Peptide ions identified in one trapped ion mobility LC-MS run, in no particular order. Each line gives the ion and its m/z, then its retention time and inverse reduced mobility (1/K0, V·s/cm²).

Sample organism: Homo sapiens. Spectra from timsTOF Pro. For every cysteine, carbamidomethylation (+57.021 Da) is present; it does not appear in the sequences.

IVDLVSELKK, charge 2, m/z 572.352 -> 1/K0 0.917, RT 51.7 min
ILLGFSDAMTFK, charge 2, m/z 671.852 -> 1/K0 0.972, RT 82.2 min
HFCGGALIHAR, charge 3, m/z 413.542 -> 1/K0 0.767, RT 26.1 min
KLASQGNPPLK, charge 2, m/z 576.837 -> 1/K0 0.897, RT 19.1 min
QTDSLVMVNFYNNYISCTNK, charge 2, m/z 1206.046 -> 1/K0 1.252, RT 83.7 min
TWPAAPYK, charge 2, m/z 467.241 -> 1/K0 0.809, RT 39.5 min
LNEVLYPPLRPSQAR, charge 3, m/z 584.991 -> 1/K0 0.820, RT 51.8 min
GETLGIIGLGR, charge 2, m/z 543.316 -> 1/K0 0.887, RT 63.7 min
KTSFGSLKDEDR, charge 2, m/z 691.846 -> 1/K0 0.952, RT 20.2 min
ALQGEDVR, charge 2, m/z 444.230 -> 1/K0 0.793, RT 19.0 min
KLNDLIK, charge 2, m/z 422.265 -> 1/K0 0.793, RT 27.7 min
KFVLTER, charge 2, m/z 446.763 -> 1/K0 0.811, RT 25.2 min
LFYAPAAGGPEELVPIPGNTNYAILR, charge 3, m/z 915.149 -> 1/K0 0.987, RT 97.1 min
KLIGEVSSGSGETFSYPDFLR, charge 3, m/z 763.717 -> 1/K0 0.931, RT 74.3 min
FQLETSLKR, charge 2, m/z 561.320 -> 1/K0 0.902, RT 38.5 min
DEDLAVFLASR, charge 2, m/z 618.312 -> 1/K0 0.962, RT 74.1 min
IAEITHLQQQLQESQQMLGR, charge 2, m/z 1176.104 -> 1/K0 1.279, RT 70.1 min
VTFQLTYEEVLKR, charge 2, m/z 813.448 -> 1/K0 1.117, RT 65.9 min
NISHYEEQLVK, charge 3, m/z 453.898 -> 1/K0 0.765, RT 36.5 min
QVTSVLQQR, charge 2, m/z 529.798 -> 1/K0 0.850, RT 31.0 min
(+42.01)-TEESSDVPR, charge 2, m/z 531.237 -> 1/K0 0.864, RT 30.7 min
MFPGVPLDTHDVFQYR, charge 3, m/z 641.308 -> 1/K0 0.855, RT 78.0 min
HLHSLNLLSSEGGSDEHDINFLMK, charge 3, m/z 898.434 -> 1/K0 1.029, RT 66.5 min
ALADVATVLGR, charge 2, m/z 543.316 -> 1/K0 0.890, RT 62.0 min
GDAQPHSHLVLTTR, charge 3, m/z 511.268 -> 1/K0 0.813, RT 24.3 min
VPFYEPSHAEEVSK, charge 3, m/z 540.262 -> 1/K0 0.885, RT 39.3 min
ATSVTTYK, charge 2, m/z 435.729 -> 1/K0 0.776, RT 15.9 min
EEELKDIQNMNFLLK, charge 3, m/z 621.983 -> 1/K0 0.864, RT 74.9 min